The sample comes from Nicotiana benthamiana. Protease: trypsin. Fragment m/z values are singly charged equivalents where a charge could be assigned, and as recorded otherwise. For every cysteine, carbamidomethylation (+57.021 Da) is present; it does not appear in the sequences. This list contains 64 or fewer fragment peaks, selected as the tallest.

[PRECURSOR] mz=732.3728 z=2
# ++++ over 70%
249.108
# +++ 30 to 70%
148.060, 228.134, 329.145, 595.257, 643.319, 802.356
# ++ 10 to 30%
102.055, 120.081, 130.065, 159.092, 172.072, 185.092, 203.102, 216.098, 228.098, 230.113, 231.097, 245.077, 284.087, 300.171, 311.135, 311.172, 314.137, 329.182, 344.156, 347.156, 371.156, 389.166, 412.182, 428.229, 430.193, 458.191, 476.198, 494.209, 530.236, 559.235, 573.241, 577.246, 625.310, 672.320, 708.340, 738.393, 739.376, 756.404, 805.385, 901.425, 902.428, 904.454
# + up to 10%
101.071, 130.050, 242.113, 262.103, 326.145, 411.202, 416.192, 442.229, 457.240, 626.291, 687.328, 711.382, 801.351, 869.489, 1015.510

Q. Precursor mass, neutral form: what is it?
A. Neutral mass: 1462.731 Da; formula: (m/z − 1.00728) × 2.

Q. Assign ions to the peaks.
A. 101.071 is immonium Q, 102.055 is immonium E, 130.050 is y1-H2O, 148.060 is y1, 159.092 is immonium W, 185.092 is internal TT-H2O, 203.102 is internal TT, 216.098 is internal NT, 228.134 is b2, 230.113 is internal TQ, 231.097 is y2-H2O, 249.108 is y2, 300.171 is internal WL, 311.172 is b3-H2O, 326.145 is internal NTQ-H2O, 329.182 is b3, 344.156 is internal NTQ, 347.156 is internal TSGT, 389.166 is y4-H2O, 416.192 is internal TQW, 428.229 is internal QWL, 457.240 is b4, 476.198 is y5-H2O, 494.209 is y5, 530.236 is internal NTQW, 577.246 is y6-H2O, 595.257 is y6, 625.310 is b5-H2O, 626.291 is b5-NH3, 643.319 is b5, 708.340 is y7, 738.393 is b6-H2O, 739.376 is b6-NH3, 756.404 is b6, 869.489 is b7

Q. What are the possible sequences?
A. INTQWLLTSGTTE - 99%

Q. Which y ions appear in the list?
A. y1, y2, y5, y6 and y7.

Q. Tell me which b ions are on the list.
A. b2, b3, b4, b5, b6 and b7.

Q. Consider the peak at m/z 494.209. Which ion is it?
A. Identity of m/z 494.209: y5 - the last 5 residues (SGTTE), charge 1+.